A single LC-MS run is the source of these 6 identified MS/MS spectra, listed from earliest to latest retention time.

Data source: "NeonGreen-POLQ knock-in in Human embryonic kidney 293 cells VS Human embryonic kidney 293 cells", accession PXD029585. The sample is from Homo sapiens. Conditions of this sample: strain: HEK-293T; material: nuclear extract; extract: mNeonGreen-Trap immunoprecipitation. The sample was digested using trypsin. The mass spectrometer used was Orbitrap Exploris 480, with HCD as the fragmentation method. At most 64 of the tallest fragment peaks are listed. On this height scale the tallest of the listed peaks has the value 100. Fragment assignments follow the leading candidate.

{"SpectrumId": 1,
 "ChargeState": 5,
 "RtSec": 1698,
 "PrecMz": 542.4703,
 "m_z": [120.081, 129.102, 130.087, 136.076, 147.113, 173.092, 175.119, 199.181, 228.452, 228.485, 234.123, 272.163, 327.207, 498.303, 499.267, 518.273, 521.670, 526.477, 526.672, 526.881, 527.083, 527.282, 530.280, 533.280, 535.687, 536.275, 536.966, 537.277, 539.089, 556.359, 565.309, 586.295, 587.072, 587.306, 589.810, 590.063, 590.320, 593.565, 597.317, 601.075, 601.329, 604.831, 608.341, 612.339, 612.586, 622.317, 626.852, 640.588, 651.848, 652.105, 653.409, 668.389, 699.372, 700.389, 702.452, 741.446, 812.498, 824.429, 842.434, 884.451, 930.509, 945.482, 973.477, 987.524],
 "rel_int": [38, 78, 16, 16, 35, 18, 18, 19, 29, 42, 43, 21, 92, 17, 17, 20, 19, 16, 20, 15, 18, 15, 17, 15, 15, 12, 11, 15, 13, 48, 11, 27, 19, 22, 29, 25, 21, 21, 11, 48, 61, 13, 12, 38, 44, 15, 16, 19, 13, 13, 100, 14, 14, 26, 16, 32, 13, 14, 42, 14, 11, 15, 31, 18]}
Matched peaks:
120.081,b2-H2O^2
129.102,y1-H2O
130.087,y1-NH3
147.113,y1
499.267,y4
586.295,y5
622.317,y17^3
699.372,y6
884.451,y8
What it could be: {"KQEDNQTEEHKAVSTVGQISSQHK": "strong"}
Further peaks fit a co-eluting peptide: RIVEQDTMPPKGVR (3+, m/z 542.63): y1 175.119, b4 498.303, y5 556.359, y6 653.409, b7 842.434, b8 973.477

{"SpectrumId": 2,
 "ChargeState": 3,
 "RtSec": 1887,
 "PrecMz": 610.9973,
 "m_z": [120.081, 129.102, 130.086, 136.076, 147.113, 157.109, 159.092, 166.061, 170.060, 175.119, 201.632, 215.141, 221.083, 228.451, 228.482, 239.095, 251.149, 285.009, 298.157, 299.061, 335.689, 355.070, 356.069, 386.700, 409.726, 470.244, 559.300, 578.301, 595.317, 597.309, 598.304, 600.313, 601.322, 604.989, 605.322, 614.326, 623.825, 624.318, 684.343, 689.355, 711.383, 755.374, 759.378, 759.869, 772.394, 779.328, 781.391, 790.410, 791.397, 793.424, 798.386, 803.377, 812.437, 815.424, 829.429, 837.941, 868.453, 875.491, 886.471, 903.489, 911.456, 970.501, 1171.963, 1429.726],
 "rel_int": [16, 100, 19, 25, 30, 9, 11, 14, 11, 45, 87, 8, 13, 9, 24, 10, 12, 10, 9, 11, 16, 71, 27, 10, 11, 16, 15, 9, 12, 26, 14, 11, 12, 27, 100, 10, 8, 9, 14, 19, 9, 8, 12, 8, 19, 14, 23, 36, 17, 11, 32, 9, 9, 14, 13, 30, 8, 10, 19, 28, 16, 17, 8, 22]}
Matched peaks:
157.109,y1-H2O
175.119,y1
201.632,y3^2
215.141,internal-TL
386.700,b8-H2O^2
597.309,y5-NH3
600.313,b6-H2O
604.989,p-H2O^3
605.322,p-NH3^3
614.326,y5
684.343,y6-NH3
689.355,b7
772.394,b8-H2O
781.391,y15^2
790.410,b8
793.424,b15^2
798.386,y7-NH3
815.424,y7
829.429,y16-NH3^2
837.941,y16^2
875.491,a9
886.471,b9-NH3
903.489,b9
911.456,y8-NH3
1429.726,b14
What it could be: {"RLSSSSATLLNSPDRAR": "very strong"}

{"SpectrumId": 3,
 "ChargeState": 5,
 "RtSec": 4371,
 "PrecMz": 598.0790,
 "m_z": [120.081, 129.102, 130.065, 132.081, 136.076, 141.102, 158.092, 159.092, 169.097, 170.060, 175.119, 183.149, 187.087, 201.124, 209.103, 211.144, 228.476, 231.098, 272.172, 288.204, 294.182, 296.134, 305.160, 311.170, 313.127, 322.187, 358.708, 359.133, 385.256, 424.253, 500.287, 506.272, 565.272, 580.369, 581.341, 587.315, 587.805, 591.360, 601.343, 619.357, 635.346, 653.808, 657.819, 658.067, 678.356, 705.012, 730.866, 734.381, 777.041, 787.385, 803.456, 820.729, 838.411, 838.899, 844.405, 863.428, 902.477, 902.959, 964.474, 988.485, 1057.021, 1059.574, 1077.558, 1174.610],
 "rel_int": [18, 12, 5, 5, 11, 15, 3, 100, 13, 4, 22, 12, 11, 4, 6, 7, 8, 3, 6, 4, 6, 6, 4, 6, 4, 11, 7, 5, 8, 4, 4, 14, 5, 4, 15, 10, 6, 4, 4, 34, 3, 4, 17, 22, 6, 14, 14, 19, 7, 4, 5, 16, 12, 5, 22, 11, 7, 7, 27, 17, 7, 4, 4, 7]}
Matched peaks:
120.081,imm(F)
141.102,internal-PA-CO
158.092,y1-NH3
159.092,imm(W)
169.097,internal-PA
175.119,y1
305.160,y2-NH3
322.187,y2
359.133,b3
565.272,y4
678.356,y5
705.012,y17^3
730.866,y11^2
777.041,y19^3
820.729,y20^3
838.411,y13^2
844.405,y21^3
988.485,y16^2
1057.021,y17^2
What it could be: {"DGWPAMCIHGDKSQPERDWVLNEFR": "very strong"}

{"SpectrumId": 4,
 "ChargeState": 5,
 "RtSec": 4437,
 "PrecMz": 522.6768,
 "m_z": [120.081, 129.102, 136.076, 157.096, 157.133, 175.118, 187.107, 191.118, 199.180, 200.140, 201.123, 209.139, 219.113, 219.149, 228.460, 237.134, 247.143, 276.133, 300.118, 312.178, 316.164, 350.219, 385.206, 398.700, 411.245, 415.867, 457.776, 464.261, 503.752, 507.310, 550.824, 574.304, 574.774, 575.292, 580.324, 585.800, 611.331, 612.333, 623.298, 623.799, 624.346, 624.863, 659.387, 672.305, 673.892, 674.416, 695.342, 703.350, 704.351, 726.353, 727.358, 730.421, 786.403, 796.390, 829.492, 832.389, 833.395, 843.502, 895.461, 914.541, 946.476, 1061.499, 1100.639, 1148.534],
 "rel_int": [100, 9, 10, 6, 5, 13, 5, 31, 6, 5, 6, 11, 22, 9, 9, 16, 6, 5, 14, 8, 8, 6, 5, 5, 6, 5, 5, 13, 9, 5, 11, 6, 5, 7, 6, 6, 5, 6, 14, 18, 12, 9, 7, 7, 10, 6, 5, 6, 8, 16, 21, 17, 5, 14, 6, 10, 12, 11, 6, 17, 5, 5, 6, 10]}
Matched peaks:
120.081,imm(F)
129.102,y1-H2O
136.076,imm(Y)
157.133,a2
312.178,b8^3
398.700,y6^2
503.752,y8-NH3^2
580.324,y4
585.800,y9^2
659.387,b6-H2O
695.342,y5
796.390,y6
895.461,y7
What it could be: {"IALHIEKEMFNLFQVTDNRYK": "strong"}
Further peaks fit a co-eluting peptide: HVINFDLPSDIEEYVHR (4+, m/z 521.51): y1 175.118, b2 237.134, b3 350.219, y3 411.245, b4 464.261, y4 574.304, b5 611.331, y5 703.350, b6 726.353, y6 832.389

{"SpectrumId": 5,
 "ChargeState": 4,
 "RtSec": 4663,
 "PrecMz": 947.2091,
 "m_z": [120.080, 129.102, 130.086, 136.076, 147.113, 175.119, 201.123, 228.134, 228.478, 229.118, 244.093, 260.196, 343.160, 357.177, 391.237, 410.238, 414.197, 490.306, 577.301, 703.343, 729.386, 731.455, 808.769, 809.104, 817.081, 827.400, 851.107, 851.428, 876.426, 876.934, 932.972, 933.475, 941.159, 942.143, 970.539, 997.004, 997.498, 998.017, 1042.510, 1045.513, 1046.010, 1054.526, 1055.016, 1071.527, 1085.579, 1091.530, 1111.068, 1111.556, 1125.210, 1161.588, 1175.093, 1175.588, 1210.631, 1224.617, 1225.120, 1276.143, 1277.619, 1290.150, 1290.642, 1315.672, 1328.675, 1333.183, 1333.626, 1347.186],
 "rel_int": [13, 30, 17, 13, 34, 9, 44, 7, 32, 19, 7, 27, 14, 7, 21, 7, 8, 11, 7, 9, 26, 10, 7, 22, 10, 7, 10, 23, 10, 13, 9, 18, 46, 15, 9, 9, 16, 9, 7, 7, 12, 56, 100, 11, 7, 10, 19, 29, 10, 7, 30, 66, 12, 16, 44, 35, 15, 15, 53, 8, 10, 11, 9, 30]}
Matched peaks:
120.080,imm(F)
175.119,y1
201.123,a2
229.118,b2
343.160,b3
414.197,b4
729.386,y6
851.107,y22^3
1071.527,y18^2
1085.579,y9
1276.143,y22^2
1328.675,y11
What it could be: {"DLNATFDLSEEPPSKPSFHECIGWDKIPQELSR": "strong"}

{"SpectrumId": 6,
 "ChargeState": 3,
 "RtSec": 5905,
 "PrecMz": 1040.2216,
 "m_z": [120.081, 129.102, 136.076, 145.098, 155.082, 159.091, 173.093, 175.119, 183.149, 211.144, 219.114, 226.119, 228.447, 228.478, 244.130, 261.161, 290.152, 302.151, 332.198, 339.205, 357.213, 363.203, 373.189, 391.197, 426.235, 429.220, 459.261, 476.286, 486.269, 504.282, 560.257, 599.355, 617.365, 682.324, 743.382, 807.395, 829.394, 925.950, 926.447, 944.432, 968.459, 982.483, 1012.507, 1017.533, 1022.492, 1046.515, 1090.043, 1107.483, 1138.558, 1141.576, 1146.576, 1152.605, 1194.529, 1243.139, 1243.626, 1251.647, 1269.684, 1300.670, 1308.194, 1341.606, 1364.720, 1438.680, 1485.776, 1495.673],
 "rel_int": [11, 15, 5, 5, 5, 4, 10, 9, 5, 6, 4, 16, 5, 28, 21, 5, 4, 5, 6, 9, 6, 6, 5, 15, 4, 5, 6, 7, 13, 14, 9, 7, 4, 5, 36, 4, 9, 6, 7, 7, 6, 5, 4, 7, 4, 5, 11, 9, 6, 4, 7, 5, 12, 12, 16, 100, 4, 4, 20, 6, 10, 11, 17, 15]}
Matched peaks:
120.081,imm(F)
136.076,imm(Y)
145.098,a2
155.082,b2-H2O
173.093,b2
175.119,y1
183.149,internal-LP-CO
211.144,internal-LP
219.114,internal-AF
226.119,b3-H2O
244.130,b3
261.161,internal-FL
290.152,internal-AAF
332.198,internal-AFL
363.203,a4
373.189,b4-H2O
391.197,b4
476.286,a5
486.269,b5-H2O
504.282,b5
599.355,b6-H2O
617.365,b6
743.382,y14^2
925.950,y17^2
926.447,y17^2+i
982.483,y18^2
1046.515,y19^2
1090.043,y20^2
1146.576,y21^2
1243.139,y23-NH3^2
1251.647,y23^2
1308.194,y24^2
1364.720,y25^2
1485.776,y14
What it could be: {"TAAFLLPILSQIYSDGPGEALRAMKENGR": "strong"}
Further peaks fit a co-eluting peptide: MTKPPVQEMVDELQGPFSYDFSYWAR (3+, m/z 1041.15): y7 944.432, b10 1141.576, y9 1194.529, y12 1495.673